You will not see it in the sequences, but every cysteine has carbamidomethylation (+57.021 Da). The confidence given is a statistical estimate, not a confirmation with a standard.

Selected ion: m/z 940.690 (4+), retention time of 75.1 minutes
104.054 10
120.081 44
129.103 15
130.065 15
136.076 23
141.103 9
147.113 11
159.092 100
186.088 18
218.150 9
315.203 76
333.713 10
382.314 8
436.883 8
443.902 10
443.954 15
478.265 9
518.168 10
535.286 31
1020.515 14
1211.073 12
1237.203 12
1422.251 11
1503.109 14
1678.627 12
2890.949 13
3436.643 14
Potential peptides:
1. NAMESIKENTIFTNCGLTEDGDIWWEGIGYPAK	60%
2. something unlisted	40%
What each peak is: 147.113 = y1+ | 218.150 = y2+ | 315.203 = y3+ | 478.265 = y4+ | 535.286 = y5+ | 1020.515 = y9+ | 186.088 = b2+ | 129.103 = y1-H2O+ | 104.054 = M immonium | 120.081 = F immonium | 136.076 = Y immonium | 159.092 = W immonium

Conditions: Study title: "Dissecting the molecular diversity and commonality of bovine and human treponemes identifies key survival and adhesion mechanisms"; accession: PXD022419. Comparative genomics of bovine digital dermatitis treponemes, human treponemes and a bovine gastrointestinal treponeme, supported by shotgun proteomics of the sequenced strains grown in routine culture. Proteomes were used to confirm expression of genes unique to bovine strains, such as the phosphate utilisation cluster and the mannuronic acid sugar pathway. Conditions of this sample: material: cell pellet. The digesting enzyme was trypsin. Tandem mass spectra were obtained on Q Exactive.